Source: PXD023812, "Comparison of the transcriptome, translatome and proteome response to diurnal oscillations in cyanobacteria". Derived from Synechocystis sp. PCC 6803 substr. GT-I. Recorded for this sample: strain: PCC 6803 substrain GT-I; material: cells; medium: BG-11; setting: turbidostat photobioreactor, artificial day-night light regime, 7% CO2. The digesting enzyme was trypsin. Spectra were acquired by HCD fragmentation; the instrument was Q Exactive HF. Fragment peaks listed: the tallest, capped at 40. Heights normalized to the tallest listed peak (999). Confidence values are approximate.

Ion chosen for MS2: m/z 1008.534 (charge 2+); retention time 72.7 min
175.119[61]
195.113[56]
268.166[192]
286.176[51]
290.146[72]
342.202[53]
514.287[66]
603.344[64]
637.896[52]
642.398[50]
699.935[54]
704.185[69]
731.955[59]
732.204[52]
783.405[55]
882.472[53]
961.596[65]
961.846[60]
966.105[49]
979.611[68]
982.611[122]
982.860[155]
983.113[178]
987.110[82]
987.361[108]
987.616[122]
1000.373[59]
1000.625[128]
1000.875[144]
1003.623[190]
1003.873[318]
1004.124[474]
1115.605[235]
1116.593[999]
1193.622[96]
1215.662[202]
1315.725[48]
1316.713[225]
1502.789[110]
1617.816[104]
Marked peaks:
y1 +R: 175.12
y2 +N(deam): 290.15
y5 +SIL: 603.34
y10: 1116.59
y11 +V: 1215.66
y12 +T: 1316.71
y13 +W: 1502.79
y14 +D: 1617.82
b3 +ATL: 286.18
b5 +LD: 514.29
b3-H2O: 268.17
b7-H2O: 783.41
b8-H2O: 882.47
internal LLD: 342.20
Peptide: ATLLDWTVPSLTDSILN(deam)R
Estimated confidence: near certain, 98%
Calculated mass: 2015.0575 Da
Matched intensity: 43%
Backbone bonds with an ion: 9 of 17
Protein: Slr0670 protein (slr0670, P72937)
Observed mass: 2015.053 Da